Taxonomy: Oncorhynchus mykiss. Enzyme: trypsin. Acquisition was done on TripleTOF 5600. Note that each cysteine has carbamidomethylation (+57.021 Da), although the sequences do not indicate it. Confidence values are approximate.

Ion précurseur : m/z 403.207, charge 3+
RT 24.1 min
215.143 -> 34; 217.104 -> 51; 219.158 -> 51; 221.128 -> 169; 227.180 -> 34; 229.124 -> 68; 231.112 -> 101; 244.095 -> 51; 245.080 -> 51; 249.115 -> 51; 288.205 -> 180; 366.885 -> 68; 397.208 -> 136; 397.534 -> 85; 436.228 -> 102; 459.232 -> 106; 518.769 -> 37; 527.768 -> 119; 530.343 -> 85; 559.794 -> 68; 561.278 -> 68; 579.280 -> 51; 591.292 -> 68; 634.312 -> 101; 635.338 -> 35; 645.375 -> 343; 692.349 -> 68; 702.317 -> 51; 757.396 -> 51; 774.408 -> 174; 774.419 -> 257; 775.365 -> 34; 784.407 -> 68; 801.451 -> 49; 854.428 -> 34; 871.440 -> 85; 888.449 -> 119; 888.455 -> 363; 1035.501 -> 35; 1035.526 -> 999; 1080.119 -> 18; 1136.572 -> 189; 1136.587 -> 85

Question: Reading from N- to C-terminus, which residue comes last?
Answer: Arginine (R)

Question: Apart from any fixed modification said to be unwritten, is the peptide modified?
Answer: None.

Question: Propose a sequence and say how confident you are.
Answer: ATFNEDQVKR
Conf.: 99%

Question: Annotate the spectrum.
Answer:
mz,ion
1035.526,y8
888.455,y7
645.375,y5
1136.572,y9
774.408,y6
397.208,prec-H2O+++
530.343,y4
397.534,prec-NH3+++
245.080,internal-ED
244.095,internal-NE